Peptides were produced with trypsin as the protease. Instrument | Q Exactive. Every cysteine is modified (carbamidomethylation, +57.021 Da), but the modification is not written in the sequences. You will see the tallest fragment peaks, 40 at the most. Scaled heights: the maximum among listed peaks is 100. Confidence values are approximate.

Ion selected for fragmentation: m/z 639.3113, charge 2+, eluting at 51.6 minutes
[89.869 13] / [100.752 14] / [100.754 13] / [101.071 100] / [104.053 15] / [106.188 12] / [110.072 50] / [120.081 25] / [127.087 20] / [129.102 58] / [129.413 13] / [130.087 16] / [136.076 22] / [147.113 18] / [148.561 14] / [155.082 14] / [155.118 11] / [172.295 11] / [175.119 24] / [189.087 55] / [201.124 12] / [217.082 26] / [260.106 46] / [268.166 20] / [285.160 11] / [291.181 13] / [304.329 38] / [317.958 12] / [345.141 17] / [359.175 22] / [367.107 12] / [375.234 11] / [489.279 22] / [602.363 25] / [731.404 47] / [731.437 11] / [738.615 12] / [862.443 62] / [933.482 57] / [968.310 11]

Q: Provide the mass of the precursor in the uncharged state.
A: 1276.608 Da, i.e. (m/z − 1.00728) × 2.

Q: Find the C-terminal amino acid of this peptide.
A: R = arginine.

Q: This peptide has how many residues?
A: Residue count: 11.

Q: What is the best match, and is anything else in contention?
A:
#1 SEQAMEINSLR	99%

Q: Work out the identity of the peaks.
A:
imm(Q): 101.071
y7: 862.443
y8: 933.482
a2: 189.087
y6: 731.404
b2: 217.082
y5: 602.363
y1: 175.119
y4: 489.279
b3: 345.141
imm(M): 104.053
y3: 375.234